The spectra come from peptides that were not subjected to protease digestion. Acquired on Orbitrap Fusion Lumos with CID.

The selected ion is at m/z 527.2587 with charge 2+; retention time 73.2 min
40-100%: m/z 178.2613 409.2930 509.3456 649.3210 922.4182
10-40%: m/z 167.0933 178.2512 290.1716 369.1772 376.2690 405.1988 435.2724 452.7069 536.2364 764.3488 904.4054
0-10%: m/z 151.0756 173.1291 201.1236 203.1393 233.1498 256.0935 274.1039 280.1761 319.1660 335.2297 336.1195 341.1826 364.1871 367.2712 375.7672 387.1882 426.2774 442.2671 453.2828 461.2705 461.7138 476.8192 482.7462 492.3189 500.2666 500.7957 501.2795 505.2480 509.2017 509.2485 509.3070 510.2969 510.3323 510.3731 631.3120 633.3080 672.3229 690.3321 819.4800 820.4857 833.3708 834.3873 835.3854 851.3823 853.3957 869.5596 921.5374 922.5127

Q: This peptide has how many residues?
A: It contains 10 residues.

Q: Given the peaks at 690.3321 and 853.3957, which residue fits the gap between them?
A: The residue mass of tyrosine (Y) is 163.0633, which matches the gap of 163.0636.

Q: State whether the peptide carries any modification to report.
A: No, nothing to report.

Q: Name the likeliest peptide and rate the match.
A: SLYGDLDSAL
Match probability: 99%

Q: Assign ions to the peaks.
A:
203.1393: y2
290.1716: y3
405.1988: y4
633.3080: y6
690.3321: y7
853.3957: y8
201.1236: b2
364.1871: b3
536.2364: b5
649.3210: b6
764.3488: b7
851.3823: b8
922.4182: b9
387.1882: y4-H2O
672.3229: y7-H2O
835.3854: y8-H2O
631.3120: b6-H2O
833.3708: b8-H2O
904.4054: b9-H2O
173.1291: a2
256.0935: internal-DSA-H2O
274.1039: internal-DSA
336.1195: internal-YGD

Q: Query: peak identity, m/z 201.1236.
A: m/z 201.1236 = b2; the first 2 residues (SL), charge 1+.